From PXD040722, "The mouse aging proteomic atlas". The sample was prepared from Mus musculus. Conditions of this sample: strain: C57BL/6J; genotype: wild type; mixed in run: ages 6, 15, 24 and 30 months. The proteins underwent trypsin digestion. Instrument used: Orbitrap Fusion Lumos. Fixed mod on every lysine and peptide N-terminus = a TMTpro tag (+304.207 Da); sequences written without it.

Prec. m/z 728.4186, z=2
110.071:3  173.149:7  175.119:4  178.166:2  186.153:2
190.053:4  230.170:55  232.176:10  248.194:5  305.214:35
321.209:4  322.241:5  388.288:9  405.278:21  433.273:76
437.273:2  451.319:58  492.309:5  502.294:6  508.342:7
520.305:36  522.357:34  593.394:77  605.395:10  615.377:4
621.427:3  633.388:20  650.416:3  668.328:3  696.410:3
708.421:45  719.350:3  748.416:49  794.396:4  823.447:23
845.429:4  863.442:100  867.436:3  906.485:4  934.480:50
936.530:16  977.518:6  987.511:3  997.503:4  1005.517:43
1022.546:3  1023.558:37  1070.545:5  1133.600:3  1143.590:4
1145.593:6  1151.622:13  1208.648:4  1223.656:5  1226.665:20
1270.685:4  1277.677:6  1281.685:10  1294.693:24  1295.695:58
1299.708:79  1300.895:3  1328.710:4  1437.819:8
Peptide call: QSLDDAAK (0.99)
Mods: only the fixed ones | Formula: C50[13C]14H108N12[15N]4O21 | Share of listed intensity explained: 66% | Cleavages seen: 7 of 7 | Taxon: Mus musculus | Observed mass: 1454.823 Da
Peak assignments:
305.214  tag ion
405.278  a1
433.273  b1
451.319  y1
492.309  a2
502.294  b2-H2O
520.305  b2
522.357  y2
593.394  y3
605.395  a3
615.377  b3-H2O
633.388  b3
708.421  y4
748.416  b4
823.447  y5
845.429  b5-H2O
863.442  b5
906.485  a6
934.480  b6
936.530  y6
977.518  a7
987.511  b7-H2O
1005.517  b7
1023.558  y7